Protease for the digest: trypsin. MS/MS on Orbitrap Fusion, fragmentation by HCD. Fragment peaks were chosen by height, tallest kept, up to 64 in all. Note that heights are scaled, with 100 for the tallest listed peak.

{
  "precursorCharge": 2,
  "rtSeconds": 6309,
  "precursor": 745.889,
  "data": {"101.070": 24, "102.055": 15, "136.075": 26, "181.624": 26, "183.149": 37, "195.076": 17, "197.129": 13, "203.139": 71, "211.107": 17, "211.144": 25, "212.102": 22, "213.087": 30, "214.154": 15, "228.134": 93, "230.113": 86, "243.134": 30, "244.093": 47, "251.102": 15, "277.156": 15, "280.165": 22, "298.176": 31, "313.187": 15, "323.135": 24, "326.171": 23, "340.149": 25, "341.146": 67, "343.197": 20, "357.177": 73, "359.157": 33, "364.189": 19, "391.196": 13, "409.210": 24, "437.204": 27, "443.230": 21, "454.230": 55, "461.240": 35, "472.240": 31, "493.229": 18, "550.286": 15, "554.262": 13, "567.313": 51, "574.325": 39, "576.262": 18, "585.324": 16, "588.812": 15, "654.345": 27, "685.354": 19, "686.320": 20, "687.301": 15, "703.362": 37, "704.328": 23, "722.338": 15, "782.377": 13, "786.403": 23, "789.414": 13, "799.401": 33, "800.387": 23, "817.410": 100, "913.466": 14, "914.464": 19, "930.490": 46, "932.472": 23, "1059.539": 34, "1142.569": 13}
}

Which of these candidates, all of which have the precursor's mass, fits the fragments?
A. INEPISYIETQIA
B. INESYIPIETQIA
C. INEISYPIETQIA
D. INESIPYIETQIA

Option: A; peptide: INEPISYIETQIA. Looking at matched b and y ions, we get 9 for A, 6 for B, 6 for C and 7 for D.

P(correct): 0.99
Matched peaks: 203.139 = y2, 228.134 = b2, 357.177 = b3, 454.230 = b4, 567.313 = b5, 654.345 = b6, 817.410 = b7, 930.490 = b8, 1059.539 = b9, 313.187 = y3-18, 211.107 = b2-17, 340.149 = b3-17, 437.204 = b4-17, 550.286 = b5-17, 799.401 = b7-18, 800.387 = b7-17, 913.466 = b8-17, 1142.569 = b10-18, 789.414 = a7, 280.165 = internal PIS-18, 298.176 = internal PIS, 323.135 = internal NEP-18, 341.146 = internal NEP, 343.197 = internal TQI, 359.157 = internal ETQ, 364.189 = internal ISY, 461.240 = internal PISY, 472.240 = internal IETQ, 493.229 = internal SYIE, 574.325 = internal PISYI, 703.362 = internal PISYIE, 101.070 = Q immonium, 102.055 = E immonium, 136.075 = Y immonium